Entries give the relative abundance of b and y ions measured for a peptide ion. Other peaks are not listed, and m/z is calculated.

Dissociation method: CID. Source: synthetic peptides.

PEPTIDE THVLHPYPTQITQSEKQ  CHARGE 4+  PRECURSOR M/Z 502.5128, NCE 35
1174.600 1 = b10
1046.542 1 = b9
945.494 1 = b8
866.936 9 = b15(2+)
848.441 1 = b7
835.431 1 = y14(2+)
833.436 1 = y7
802.415 1 = b14(2+)
758.899 3 = b13(2+)
720.352 10 = y6
710.359 1 = y12(2+)
694.870 7 = b12(2+)
685.378 3 = b6
644.346 45 = b11(2+)
619.305 24 = y5
590.312 2 = y15(3+)
588.325 35 = b5
587.804 27 = b10(2+)
580.301 1 = y10(2+)
557.290 1 = y14(3+)
535.279 10 = b14(3+)
523.775 2 = b9(2+)
519.595 1 = y13(3+)
491.246 19 = y4
481.251 1 = y8(2+)
473.251 2 = b8(2+)
463.582 100 = b12(3+)
451.266 1 = b4
429.900 13 = b11(3+)
424.724 3 = b7(2+)
417.222 4 = y7(2+)
404.214 4 = y3
392.205 4 = b10(3+)
360.680 10 = y6(2+)
349.519 1 = b9(3+)
343.193 1 = b6(2+)
338.182 1 = b3
315.836 1 = b8(3+)
310.156 3 = y5(2+)
283.485 1 = b7(3+)
275.171 1 = y2
246.127 1 = y4(2+)
239.114 1 = b2
229.131 1 = b6(3+)
226.137 1 = b4(2+)
196.780 1 = b5(3+)
147.076 1 = y1

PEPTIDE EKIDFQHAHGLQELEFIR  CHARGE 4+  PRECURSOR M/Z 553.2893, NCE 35
1276.643 1 = b11
1241.664 1 = y10
1163.559 1 = b10
1106.538 1 = b9
1104.605 1 = y9
1047.583 1 = y8
1018.515 1 = b17(2+)
969.479 1 = b8
961.973 2 = b16(2+)
934.499 2 = y7
920.460 1 = y15(2+)
898.442 1 = b7
888.439 6 = b15(2+)
862.947 1 = y14(2+)
823.918 7 = b14(2+)
806.441 21 = y6
789.413 1 = y13(2+)
767.376 72 = b13(2+)
761.383 1 = b6
725.383 5 = y12(2+)
702.855 12 = b12(2+)
694.369 14 = y17(3+)
679.346 3 = b17(3+)
677.398 24 = y5
656.854 3 = y11(2+)
641.651 5 = b16(3+)
638.825 20 = b11(2+)
633.324 1 = b5
621.336 2 = y10(2+)
613.976 4 = y15(3+)
592.629 1 = b15(3+)
582.283 3 = b10(2+)
575.634 4 = y14(3+)
564.314 100 = y4
553.773 1 = b9(2+)
549.614 1 = b14(3+)
526.611 1 = y13(3+)
524.295 1 = y8(2+)
486.256 3 = b4
485.243 1 = b8(2+)
483.925 2 = y12(3+)
467.753 13 = y7(2+)
449.725 1 = b7(2+)
438.238 1 = y11(3+)
435.271 51 = y3
426.219 5 = b11(3+)
414.559 1 = y10(3+)
403.724 2 = y6(2+)
388.525 1 = b10(3+)
381.195 1 = b6(2+)
371.229 2 = b3
369.517 1 = b9(3+)
339.203 11 = y5(2+)
300.152 1 = b7(3+)
288.203 8 = y2
282.661 2 = y4(2+)
258.145 1 = b2
218.139 2 = y3(2+)
186.118 1 = b3(2+)
175.119 5 = y1

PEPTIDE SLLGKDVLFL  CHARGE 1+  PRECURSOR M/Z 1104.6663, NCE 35
973.572 100 = b9
904.550 8 = y8
826.503 68 = b8
791.466 9 = y7
734.445 3 = y6
713.419 33 = b7
614.351 11 = b6
606.350 1 = y5
499.324 7 = b5
491.323 1 = y4
371.229 1 = b4
314.207 1 = b3

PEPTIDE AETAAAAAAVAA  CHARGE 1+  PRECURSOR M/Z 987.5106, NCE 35
898.463 92 = b11
827.426 100 = b10
787.431 1 = y10
728.357 31 = b9
657.320 6 = b8
615.346 1 = y8
586.283 3 = b7
544.309 1 = y7
515.246 2 = b6

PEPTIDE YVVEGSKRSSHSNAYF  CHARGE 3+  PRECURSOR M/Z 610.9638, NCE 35
1230.623 1 = b11
1093.564 1 = b10
1068.486 1 = y9
1006.532 1 = b9
919.500 1 = b8
912.385 1 = y8
834.410 21 = y15(2+)
833.403 100 = b15(2+)
825.353 3 = y7
784.876 61 = y14(2+)
763.398 1 = b7
751.871 56 = b14(2+)
738.321 1 = y6
735.342 9 = y13(2+)
716.352 4 = b13(2+)
670.821 5 = y12(2+)
659.331 1 = b12(2+)
642.310 1 = y11(2+)
635.304 1 = b6
615.815 1 = b11(2+)
601.262 1 = y5
598.794 1 = y10(2+)
548.271 1 = b5
547.285 42 = b10(2+)
514.230 1 = y4
491.250 1 = b4
460.253 1 = b8(2+)
456.696 1 = y8(2+)
413.180 1 = y7(2+)
400.187 1 = y3
382.203 1 = b7(2+)
369.664 1 = y6(2+)
362.207 1 = b3
329.150 4 = y2
263.139 5 = b2

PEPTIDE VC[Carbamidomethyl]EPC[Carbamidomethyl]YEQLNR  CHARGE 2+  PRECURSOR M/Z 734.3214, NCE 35
1368.567 1 = y10
1293.524 2 = b10
1208.536 23 = y9
1179.481 4 = b9
1079.494 100 = y8
1066.397 3 = b8
982.441 2 = y7
938.338 5 = b7
822.410 6 = y6
809.296 5 = b6
684.787 9 = y10(2+)
659.347 10 = y5
646.232 2 = b5
604.772 5 = y9(2+)
540.251 16 = y8(2+)
530.305 9 = y4
491.724 1 = y7(2+)
486.202 1 = b4
402.246 6 = y3
389.149 24 = b3
330.177 1 = y5(2+)
289.162 4 = y2
260.106 9 = b2

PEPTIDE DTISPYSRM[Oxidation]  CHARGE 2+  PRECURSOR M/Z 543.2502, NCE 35
920.447 5 = b8
869.419 9 = y7
764.346 1 = b7
756.334 93 = y6
677.314 2 = b6
669.302 100 = y5
572.250 4 = y4
514.251 1 = b5
485.737 1 = y8(2+)
435.213 29 = y7(2+)
417.198 46 = b4
409.186 6 = y3
378.671 11 = y6(2+)
335.155 20 = y5(2+)
330.166 13 = b3
322.154 2 = y2
286.628 3 = y4(2+)
217.082 6 = b2
166.053 1 = y1

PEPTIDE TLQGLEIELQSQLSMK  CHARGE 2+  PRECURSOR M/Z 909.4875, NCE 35
1671.862 6 = b15
1603.836 2 = y14
1540.822 13 = b14
1475.777 25 = y13
1453.790 32 = b13
1418.756 12 = y12
1340.706 22 = b12
1305.672 56 = y11
1212.647 50 = b11
1176.629 68 = y10
1125.615 40 = b10
1063.545 100 = y9
997.556 40 = b9
934.503 54 = y8
884.472 42 = b8
858.964 22 = y15(2+)
821.419 63 = y7
802.422 89 = y14(2+)
755.430 30 = b7
738.392 18 = y13(2+)
709.882 2 = y12(2+)
693.360 99 = y6
653.340 12 = y11(2+)
642.346 25 = b6
606.328 31 = y5
513.303 9 = b5
478.269 33 = y4
400.219 3 = b4
365.185 40 = y3
343.198 4 = b3
278.153 8 = y2

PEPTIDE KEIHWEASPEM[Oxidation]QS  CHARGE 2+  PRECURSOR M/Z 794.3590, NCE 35
1459.616 1 = y12
1354.610 13 = b11
1330.573 4 = y11
1217.489 14 = y10
1207.574 18 = b10
1080.430 23 = y9
1078.532 3 = b9
981.479 100 = b8
894.447 68 = b7
894.351 68 = y8
823.410 26 = b6
765.308 15 = y7
741.838 89 = b12(2+)
730.312 3 = y12(2+)
694.367 76 = b5
694.271 76 = y6
677.808 17 = b11(2+)
609.248 2 = y10(2+)
607.239 87 = y5
604.291 2 = b10(2+)
539.769 1 = b9(2+)
510.186 1 = y4
508.288 25 = b4
491.243 2 = b8(2+)
412.208 1 = b6(2+)
381.144 9 = y3
371.229 6 = b3
258.145 1 = b2
234.108 1 = y2

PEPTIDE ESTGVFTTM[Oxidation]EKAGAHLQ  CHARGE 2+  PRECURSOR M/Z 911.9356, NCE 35
1693.821 1 = y16
1676.795 1 = b16
1606.789 1 = y15
1563.711 6 = b15
1505.742 2 = y14
1448.720 3 = y13
1426.652 14 = b14
1355.615 5 = b13
1349.652 63 = y12
1298.593 11 = b12
1227.556 7 = b11
1202.583 55 = y11
1101.536 33 = y10
1099.461 6 = b10
1000.488 21 = y9
970.419 2 = b9
853.453 26 = y8
847.414 22 = y16(2+)
838.901 100 = b16(2+)
823.383 3 = b8
803.898 31 = y15(2+)
782.359 42 = b15(2+)
753.375 24 = y14(2+)
724.864 34 = y13(2+)
724.410 34 = y7
722.336 4 = b7
713.830 1 = b14(2+)
678.311 2 = b13(2+)
675.330 37 = y12(2+)
621.288 4 = b6
614.282 1 = b11(2+)
601.795 4 = y11(2+)
596.315 21 = y6
551.271 3 = y10(2+)
525.278 21 = y5
500.748 1 = y9(2+)
474.219 8 = b5
468.257 4 = y4
427.230 1 = y8(2+)
397.219 12 = y3
375.151 2 = b4
318.130 1 = b3
260.160 1 = y2